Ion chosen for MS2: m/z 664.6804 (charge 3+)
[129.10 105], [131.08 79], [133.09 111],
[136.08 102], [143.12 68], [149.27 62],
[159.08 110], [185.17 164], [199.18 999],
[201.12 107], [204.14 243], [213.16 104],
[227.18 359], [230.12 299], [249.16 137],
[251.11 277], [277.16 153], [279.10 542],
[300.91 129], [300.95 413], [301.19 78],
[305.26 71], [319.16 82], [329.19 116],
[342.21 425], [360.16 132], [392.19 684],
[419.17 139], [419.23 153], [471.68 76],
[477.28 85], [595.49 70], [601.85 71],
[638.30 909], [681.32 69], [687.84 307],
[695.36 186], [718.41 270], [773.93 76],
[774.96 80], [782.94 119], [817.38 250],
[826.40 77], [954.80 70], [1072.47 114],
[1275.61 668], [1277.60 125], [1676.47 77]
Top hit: LLDYIVPDFVHVMMDGK
Confidence: 90%
Modified residues: none
Molecular formula: C92H142N20O25S2
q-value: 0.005
Precursor neutral mass: 1991.019 Da
Ions assigned:
[129.10 105] <y_1-H2O>, [131.08 79] <unknown>, [133.09 111] <unknown>,
[136.08 102] <imm Y>, [143.12 68] <unknown>, [149.27 62] <unknown>,
[159.08 110] <unknown>, [185.17 164] <internal IV-CO>, [199.18 999] <a_2>,
[201.12 107] <unknown>, [204.14 243] <y_2>, [213.16 104] <internal IV>,
[227.18 359] <b_2>, [230.12 299] <unknown>, [249.16 137] <internal YI-CO>,
[251.11 277] <internal DY-CO>, [277.16 153] <internal YI>, [279.10 542] <internal DY>,
[300.91 129] <unknown>, [300.95 413] <unknown>, [301.19 78] <unknown>,
[305.26 71] <unknown>, [319.16 82] <y_3>, [329.19 116] <unknown>,
[342.21 425] <b_3>, [360.16 132] <internal PDF>, [392.19 684] <internal LDY>,
[419.17 139] <unknown>, [419.23 153] <unknown>, [471.68 76] <unknown>,
[477.28 85] <unknown>, [595.49 70] <unknown>, [601.85 71] <unknown>,
[638.30 909] <y_11^2>, [681.32 69] <unknown>, [687.84 307] <y_12^2>,
[695.36 186] <internal PDFVHV>, [718.41 270] <unknown>, [773.93 76] <unknown>,
[774.96 80] <unknown>, [782.94 119] <unknown>, [817.38 250] <y_7>,
[826.40 77] <unknown>, [954.80 70] <unknown>, [1072.47 114] <unknown>,
[1275.61 668] <y_11>, [1277.60 125] <unknown>, [1676.47 77] <unknown>

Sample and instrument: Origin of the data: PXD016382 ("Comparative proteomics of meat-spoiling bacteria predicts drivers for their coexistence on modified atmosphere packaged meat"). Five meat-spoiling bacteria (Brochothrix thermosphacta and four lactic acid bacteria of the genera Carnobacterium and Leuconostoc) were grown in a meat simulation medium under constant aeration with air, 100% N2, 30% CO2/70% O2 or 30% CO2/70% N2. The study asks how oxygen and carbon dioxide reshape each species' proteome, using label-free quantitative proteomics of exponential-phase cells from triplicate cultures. Recorded for this sample: material: bacterial cells; medium: meat simulation medium; time: exponential growth phase. The peptides come from proteins digested with trypsin. MS/MS on Q Exactive HF-X, fragmentation by HCD.